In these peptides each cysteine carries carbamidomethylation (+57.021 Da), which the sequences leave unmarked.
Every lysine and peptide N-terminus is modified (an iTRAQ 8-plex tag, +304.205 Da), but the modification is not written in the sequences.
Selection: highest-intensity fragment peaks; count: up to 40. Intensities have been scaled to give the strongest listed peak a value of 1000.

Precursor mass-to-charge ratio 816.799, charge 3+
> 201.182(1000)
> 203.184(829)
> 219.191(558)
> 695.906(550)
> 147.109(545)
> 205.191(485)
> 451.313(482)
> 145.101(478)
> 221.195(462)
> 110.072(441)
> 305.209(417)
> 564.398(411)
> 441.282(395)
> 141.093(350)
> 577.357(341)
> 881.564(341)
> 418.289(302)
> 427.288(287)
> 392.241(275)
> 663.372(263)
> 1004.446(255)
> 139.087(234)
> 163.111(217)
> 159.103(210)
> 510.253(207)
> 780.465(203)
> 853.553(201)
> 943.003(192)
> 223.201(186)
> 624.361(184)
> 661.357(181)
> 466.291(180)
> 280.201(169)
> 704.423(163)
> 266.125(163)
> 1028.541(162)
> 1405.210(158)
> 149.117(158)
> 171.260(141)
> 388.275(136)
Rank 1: SGKPPISDMFTDLK (confidence 90%)
Molecular formula: C89[13C]21H182N25[15N]3O31S | Share of listed intensity explained: 28% | Backbone bonds with an ion: 6 of 13 | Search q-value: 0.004 | Precursor neutral mass: 2447.375 Da
Labelled peaks:
ion	m/z
intact tag	305.209
b1	392.241
b3^2+	441.282
y1	451.313
internal PPISD	510.253
y2	564.398
b8^2+	695.906
y4	780.465
a3	853.553
b3	881.564
b12^2+	943.003

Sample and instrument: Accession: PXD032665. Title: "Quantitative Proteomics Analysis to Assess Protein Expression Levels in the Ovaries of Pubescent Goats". The sample under study is from Capra hircus. The sample was digested using trypsin. What were the spectra measured on? Q Exactive HF.